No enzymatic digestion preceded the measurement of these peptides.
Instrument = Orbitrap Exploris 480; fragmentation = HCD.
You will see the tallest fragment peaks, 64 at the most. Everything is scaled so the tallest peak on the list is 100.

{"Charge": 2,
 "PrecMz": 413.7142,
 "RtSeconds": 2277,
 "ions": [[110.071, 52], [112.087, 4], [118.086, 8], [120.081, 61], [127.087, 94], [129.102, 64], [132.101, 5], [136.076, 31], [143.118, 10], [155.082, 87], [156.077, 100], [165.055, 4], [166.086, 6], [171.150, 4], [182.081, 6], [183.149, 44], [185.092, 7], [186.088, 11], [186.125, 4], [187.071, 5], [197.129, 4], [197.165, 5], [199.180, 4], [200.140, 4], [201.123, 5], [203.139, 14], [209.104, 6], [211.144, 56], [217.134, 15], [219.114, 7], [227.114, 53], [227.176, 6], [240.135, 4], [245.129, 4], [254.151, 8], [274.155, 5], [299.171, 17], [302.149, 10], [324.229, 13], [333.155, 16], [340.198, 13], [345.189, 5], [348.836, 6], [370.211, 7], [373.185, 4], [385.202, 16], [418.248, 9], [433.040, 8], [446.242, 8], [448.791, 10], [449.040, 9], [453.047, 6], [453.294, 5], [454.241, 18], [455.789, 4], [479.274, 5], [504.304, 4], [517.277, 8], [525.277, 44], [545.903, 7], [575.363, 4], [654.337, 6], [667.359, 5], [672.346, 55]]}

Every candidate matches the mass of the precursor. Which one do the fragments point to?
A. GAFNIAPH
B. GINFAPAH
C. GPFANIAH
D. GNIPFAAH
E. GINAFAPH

Result: C, GPFANIAH.

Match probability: 99%
Labelled peaks: 156.077 = y1 | 227.114 = y2 | 340.198 = y3 | 454.241 = y4 | 525.277 = y5 | 672.346 = y6 | 385.202 = y7²⁺ | 155.082 = b2 | 302.149 = b3 | 373.185 = b4 | 209.104 = y2-H2O | 219.114 = y4-NH3²⁺ | 127.087 = a2 | 274.155 = a3 | 186.088 = int(AN) | 217.134 = int(PF-CO) | 245.129 = int(PF) | 299.171 = int(ANI) | 333.155 = int(FAN) | 370.211 = int(ANIA) | 446.242 = int(FANI) | 110.071 = Imm-H | 120.081 = Imm-F